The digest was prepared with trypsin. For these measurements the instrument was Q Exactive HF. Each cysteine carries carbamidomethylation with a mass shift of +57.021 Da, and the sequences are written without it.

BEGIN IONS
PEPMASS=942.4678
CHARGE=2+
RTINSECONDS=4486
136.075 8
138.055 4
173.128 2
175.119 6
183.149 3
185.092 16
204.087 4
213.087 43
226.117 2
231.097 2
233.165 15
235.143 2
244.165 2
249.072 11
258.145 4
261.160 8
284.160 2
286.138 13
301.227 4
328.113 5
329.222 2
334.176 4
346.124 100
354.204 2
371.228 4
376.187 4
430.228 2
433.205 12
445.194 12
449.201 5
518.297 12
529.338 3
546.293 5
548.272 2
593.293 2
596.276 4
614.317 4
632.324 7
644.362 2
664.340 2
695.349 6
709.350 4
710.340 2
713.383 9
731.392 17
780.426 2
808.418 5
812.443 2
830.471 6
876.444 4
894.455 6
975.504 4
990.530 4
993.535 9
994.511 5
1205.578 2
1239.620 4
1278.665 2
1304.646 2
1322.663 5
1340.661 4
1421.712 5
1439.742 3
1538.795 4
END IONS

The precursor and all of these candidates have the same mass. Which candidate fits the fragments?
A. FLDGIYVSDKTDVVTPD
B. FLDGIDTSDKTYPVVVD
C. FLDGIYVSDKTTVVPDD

C, namely FLDGIYVSDKTTVVPDD.

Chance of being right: 0.99
Fragment matches: 136.075: Imm-Y, 185.092: internal PD-CO, 213.087: internal PD, 233.165: a2, 249.072: y2, 261.160: b2, 286.138: internal LDG, 328.113: y3-H2O, 334.176: internal GIY, 346.124: y3, 376.187: b3, 430.228: internal VSDK, 433.205: b4, 445.194: y4, 449.201: internal DGIY, 518.297: a5, 546.293: b5, 709.350: b6, 780.426: a7, 808.418: b7, 1239.620: b11, 1322.663: b12-H2O, 1340.661: b12, 1421.712: b13-H2O, 1439.742: b13, 1538.795: b14